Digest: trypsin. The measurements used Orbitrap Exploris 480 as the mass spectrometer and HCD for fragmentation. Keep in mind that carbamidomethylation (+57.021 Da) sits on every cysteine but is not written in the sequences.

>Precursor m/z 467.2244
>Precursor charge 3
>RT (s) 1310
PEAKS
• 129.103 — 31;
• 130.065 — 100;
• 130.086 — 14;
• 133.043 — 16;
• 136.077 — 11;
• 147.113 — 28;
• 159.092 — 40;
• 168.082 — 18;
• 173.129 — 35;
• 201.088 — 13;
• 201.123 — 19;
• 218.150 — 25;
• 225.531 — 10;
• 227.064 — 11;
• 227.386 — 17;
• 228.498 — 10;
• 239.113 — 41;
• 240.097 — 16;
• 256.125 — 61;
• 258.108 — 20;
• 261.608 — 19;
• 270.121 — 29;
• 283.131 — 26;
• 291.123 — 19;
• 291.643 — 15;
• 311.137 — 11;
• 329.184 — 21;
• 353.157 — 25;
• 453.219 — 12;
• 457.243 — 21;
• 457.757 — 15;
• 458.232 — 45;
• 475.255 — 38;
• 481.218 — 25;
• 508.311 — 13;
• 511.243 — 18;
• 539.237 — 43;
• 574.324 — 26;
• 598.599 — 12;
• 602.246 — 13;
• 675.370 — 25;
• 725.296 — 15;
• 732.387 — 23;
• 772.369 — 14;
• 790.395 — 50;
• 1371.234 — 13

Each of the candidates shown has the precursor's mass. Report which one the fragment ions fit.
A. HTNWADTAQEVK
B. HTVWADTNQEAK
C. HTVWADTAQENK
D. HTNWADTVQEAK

Candidate D: HTNWADTVQEAK. Looking at matched b and y ions, we get 9 for A, 4 for B, 2 for C and 11 for D.

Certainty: 0.99
Annotation: 790.395 (y7), 458.232 (y4-NH3), 539.237 (b4), 239.113 (b2), 159.092 (W immonium), 475.255 (y4), 129.103 (y1-H2O), 270.121 (b4^2+), 147.113 (y1), 574.324 (y5), 353.157 (b3), 218.150 (y2), 675.370 (y6), 457.243 (y4-H2O), 329.184 (y3-H2O), 258.108 (internal QE), 261.608 (b4-NH3^2+), 201.123 (y2-NH3), 511.243 (a4), 240.097 (internal QE-H2O), 725.296 (b6), 130.086 (y1-NH3), 201.088 (internal EA)